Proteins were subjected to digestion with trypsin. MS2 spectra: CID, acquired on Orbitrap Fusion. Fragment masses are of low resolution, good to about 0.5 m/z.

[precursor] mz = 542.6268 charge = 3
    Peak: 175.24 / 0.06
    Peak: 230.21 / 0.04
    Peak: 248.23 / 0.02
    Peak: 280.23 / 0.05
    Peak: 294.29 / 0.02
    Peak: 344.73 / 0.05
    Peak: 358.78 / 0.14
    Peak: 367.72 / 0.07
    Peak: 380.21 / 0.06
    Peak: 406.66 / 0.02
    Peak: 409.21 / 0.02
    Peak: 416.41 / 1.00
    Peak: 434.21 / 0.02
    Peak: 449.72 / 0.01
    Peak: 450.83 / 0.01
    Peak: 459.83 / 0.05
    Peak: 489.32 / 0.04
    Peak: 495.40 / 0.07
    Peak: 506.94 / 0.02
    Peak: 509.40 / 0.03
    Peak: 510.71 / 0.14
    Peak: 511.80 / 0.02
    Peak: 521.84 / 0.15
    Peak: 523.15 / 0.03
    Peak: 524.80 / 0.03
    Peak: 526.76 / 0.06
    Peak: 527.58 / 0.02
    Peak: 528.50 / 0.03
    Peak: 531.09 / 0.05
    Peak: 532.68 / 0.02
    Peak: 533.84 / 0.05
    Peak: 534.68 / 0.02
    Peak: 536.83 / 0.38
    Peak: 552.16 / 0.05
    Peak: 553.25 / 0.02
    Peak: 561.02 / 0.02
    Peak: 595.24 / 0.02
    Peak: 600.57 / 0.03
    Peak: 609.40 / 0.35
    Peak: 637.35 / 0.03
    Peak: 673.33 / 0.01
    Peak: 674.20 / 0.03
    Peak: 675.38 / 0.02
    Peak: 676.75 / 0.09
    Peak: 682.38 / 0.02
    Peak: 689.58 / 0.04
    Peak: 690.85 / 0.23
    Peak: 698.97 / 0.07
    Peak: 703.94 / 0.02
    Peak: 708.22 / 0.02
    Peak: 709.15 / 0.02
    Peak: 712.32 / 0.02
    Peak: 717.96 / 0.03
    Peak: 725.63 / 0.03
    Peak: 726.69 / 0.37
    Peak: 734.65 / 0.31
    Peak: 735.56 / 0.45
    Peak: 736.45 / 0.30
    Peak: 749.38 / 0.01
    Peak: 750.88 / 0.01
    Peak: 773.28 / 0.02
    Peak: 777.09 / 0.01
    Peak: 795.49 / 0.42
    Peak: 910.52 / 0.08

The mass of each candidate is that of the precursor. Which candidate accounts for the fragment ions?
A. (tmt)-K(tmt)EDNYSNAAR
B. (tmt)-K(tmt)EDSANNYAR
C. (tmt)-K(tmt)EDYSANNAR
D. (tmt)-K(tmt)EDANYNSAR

Candidate B, (tmt)-K(tmt)EDSANNYAR. b and y ions that find a matching peak: 8 for A, 16 for B, 8 for C and 8 for D.

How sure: 99%
Peaks accounted for: 416.41 (b3++); 795.49 (y7); 536.83 (parent-H2O+++); 726.69 (b9++); 609.40 (b7++); 690.85 (b8++); 358.78 (b2++); 910.52 (y8); 495.40 (b5++); 175.24 (y1); 637.35 (y5)